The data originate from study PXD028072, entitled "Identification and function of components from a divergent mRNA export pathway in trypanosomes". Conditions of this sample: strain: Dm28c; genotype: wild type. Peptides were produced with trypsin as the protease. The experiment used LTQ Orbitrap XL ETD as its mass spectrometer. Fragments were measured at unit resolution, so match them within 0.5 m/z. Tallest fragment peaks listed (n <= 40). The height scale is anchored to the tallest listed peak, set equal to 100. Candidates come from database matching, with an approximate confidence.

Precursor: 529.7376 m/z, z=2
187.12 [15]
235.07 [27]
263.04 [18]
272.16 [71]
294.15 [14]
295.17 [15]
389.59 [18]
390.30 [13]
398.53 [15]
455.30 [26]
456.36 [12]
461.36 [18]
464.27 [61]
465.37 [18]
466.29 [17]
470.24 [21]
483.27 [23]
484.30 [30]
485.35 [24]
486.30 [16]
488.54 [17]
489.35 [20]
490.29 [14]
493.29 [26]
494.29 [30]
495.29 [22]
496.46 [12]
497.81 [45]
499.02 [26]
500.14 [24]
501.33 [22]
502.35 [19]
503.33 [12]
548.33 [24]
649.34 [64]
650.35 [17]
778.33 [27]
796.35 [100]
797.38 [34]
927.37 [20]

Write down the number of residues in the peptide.
Residue count: 10.

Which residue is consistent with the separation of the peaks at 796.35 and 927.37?
The separation is 131.02, consistent with methionine (M) at residue mass 131.04.

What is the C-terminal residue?
Lysine, K.

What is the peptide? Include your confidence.
1) MMM[Oxidation]TSGASVK (prob. 99%)

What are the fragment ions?
235.07: a2
263.04: b2
461.36: y5
464.27: y9^2
548.33: y6
649.34: y7
650.35: y7 13C
778.33: y8-H2O
796.35: y8
797.38: y8 13C
927.37: y9

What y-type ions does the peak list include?
y5, y6, y7, y8 and y9.

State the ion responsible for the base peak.
The signal at m/z 796.35 is annotated y8: the last 8 residues (MTSGASVK), charge 1+.